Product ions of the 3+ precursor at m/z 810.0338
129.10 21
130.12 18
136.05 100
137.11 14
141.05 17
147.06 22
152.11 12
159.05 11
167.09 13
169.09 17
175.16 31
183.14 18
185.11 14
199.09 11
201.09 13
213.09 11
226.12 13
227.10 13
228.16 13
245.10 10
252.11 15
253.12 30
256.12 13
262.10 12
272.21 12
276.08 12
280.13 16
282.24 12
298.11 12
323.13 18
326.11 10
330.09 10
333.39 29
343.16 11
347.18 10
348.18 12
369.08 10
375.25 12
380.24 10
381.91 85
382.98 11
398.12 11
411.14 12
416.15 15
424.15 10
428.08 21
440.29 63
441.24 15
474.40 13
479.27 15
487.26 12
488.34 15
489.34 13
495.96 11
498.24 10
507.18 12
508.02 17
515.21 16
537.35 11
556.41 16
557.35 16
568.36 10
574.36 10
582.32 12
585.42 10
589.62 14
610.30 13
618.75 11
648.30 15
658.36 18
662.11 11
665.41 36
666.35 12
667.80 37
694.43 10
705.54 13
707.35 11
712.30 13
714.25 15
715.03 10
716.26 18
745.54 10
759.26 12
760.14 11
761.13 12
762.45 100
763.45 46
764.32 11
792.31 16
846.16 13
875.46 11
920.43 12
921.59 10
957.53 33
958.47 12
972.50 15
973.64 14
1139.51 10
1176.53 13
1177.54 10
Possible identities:
#1 HDYVEDSSEGGLS(ph)PLPPQPPAR | 0.95
PTMs: phosphorylation on S13; Molecular formula: C102H155N28O39P; Calculated monoisotopic mass: 2427.0744 Da; From protein: Protein bassoon (Bsn, O88737); Residues: 827-848; Precursor neutral mass: 2427.080 Da; Order not fixed by the main ion series: H1-D2, E5-D6, S7-G11, P20-A21
Peaks accounted for:
* 136.05 = Imm-Y
* 175.16 = y1
* 228.16 = y2-H2O
* 253.12 = b2
* 343.16 = y3
* 380.24 = b6++
* 381.91 = y7++
* 416.15 = b3
* 440.29 = y4
* 441.24 = y4 isotope
* 487.26 = a4 or y9++
* 515.21 = b4
* 568.36 = y5
* 665.41 = y6
* 666.35 = y6 isotope
* 759.26 = b6
* 762.45 = y7
* 763.45 = y7 isotope
* 875.46 = y8
* 957.53 = y18++
* 972.50 = y9
* 1139.51 = y10
* 1176.53 = b11
* 1177.54 = b11 isotope

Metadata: The analysed material came from Mus musculus. The mass spectrometer was Orbitrap Fusion Lumos. The fragment scans are low resolution (about ±0.5 m/z).